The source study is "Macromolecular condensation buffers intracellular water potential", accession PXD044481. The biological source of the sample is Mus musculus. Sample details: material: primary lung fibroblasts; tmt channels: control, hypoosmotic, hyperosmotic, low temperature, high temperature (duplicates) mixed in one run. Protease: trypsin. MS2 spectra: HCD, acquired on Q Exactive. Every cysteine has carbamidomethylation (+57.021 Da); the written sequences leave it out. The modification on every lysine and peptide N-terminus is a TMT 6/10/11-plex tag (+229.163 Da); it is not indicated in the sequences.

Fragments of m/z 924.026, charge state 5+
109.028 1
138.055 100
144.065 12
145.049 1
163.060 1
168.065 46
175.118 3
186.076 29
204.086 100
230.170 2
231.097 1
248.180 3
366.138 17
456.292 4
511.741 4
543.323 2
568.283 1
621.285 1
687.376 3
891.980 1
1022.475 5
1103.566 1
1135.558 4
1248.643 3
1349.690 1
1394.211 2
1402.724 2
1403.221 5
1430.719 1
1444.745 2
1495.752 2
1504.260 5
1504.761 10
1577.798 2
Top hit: GCSSSTNVLLTLDNNVVNGSSPAIR carrying about 1810 Da of N-glycan of unsettled composition, taking the precursor as the M+2 isotope peak (confidence 90%)
Neutral mass: 4615.094 Da
Identified fragments:
ion	m/z
HexNAc fragment	138.06
HexNAc fragment	144.07
HexNAc-2H2O	168.07
y1+	175.12
HexNAc-H2O	186.08
HexNAc	204.09
tag ion	230.17
HexHexNAc	366.14
y4+	456.29
y5+	543.32
b4+	621.29
y7+	687.38
y17++	891.98
b8+	1022.48
b9+	1135.56
b10+	1248.64
b11+	1349.69
Y0++	1402.72
Y0++ iso1	1403.22
Y1++	1504.26
Y1++ iso1	1504.76
b13+	1577.80